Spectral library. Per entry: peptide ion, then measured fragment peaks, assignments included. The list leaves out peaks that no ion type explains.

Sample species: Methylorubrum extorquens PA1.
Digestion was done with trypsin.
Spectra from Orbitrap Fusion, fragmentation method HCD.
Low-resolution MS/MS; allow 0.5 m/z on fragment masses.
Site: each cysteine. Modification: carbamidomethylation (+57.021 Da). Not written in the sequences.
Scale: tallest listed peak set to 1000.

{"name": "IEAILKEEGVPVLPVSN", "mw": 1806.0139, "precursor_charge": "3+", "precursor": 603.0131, "mass_to_charge": [133.07, 203.04, 215.23, 220.18, 243.11, 399.27, 416.18, 417.22, 427.39, 540.50, 590.38, 597.20, 640.03, 725.51, 1082.63, 1278.78], "I": [808, 452, 198, 1000, 210, 484, 599, 123, 110, 171, 496, 118, 264, 195, 625, 129], "ann": ["y1", "y2-NH3", "a2", "y2", "b2", "b7++ or a4", "y4", "y4 isotope", "b4", "b5", "b11++", "prec-H2O+++", "b12++", "y7", "b10", "b12"]}
How sure: very strong